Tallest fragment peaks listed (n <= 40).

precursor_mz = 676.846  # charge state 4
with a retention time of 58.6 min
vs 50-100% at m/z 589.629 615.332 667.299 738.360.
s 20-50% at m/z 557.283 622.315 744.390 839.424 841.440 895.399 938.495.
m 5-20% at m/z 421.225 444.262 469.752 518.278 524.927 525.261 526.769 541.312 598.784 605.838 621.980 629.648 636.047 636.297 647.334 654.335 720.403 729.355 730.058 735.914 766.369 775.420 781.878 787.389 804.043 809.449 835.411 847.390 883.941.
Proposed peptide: MEQQPARPPQPSQPPPPPPPMPFR (prob. 90%)
Modified residues: none; Theoretical neutral mass: 2703.3414 Da; Bonds covered: 7 of 23; From protein: ELL-associated factor 1 (Eaf1, Q9D4C5); Order not fixed by the main ion series: M1-Q4, P5-Q13, P20-R24
Peak assignments: y5 (647.33), y6 (744.39), y7 (841.44), y7²⁺ (421.23), y8 (938.50), y8²⁺ (469.75), y9²⁺ (518.28), y11²⁺ (615.33), y20³⁺ (730.06), b13²⁺ (738.36), b15²⁺ (835.41), b16²⁺ (883.94), b13-H2O²⁺ (729.36)

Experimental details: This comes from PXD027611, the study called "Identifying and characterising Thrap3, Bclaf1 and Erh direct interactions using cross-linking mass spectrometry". Species of origin: Mus musculus. Endogenous BAF complex was immunoprecipitated with an anti-Arid1a antibody from mouse embryonic stem cell nuclear extracts and cross-linked on beads with the MS-cleavable cross-linker DSSO to map protein interaction surfaces. Several independent cross-linking experiments were analysed, revealing cross-links among co-purifying Thrap3, Bclaf1 and Erh. Experimental condition: strain: mouse embryonic stem cells; material: nuclear extract; treatment: DSSO cross-linking; extract: anti-ARID1A immunoprecipitation, high-pH reversed-phase fractionated. Enzyme: trypsin. Note that the data were acquired on Orbitrap Fusion Lumos with CID fragmentation.